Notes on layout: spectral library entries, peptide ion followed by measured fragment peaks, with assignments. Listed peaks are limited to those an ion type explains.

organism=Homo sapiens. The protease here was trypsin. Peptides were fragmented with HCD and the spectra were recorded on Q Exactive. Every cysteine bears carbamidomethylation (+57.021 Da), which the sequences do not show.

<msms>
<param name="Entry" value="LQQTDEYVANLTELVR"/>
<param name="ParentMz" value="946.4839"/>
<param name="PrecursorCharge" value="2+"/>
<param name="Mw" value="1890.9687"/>
<moz>136.075 175.118 212.102 225.123 230.113 242.149 245.076 257.124 274.187 346.123 370.203 387.270 516.313 617.360 715.321 730.441 825.918 844.488 915.522 937.486 937.980 977.452 1014.590 1177.652 1306.694 1421.723 1522.769 1650.834</moz>
<abundance>392 784 147 216 116 655 216 113 136 138 167 238 149 253 113 166 170 367 999 154 261 170 629 468 271 340 386 259</abundance>
<assignment>"imm(Y)" "y1" "QT-H2O internal" "b2-NH3" "QT internal" "b2" "DE internal" "QQ internal" "y2" "TDE internal" "b3" "y3" "y4" "y5" "b6" "y6" "y14++" "y7" "y8" "parent-H2O++" "parent-NH3++" "b8" "y9" "y10" "y11" "y12" "y13" "y14"</assignment>
</msms>
Reliability: 99%

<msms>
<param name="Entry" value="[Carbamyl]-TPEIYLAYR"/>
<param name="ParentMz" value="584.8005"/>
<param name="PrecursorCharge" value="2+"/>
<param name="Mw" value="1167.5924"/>
<moz>136.075 145.060 158.092 175.118 199.107 215.138 224.102 227.102 243.134 249.159 277.154 321.155 338.181 340.186 348.191 371.153 392.191 409.218 484.239 503.249 512.775 522.302 685.364 798.448 909.483 927.490 1024.542</moz>
<abundance>218 49 53 169 325 56 26 454 32 79 88 71 69 110 29 52 35 139 37 26 999 172 443 357 33 216 97</abundance>
<assignment>"imm(Y)" "b1" "y1-NH3" "y1" "PE-CO internal" "EI-CO internal" "b2-H2O" "PE internal" "EI internal" "IY-CO internal" "IY internal" "y2-NH3" "y2" "PEI internal" "YLA internal" "b3" "y3-NH3" "y3" "b4" "PEIY internal" "y8++" "y4" "y5" "y6" "y7-H2O" "y7" "y8"</assignment>
</msms>
Reliability: 90%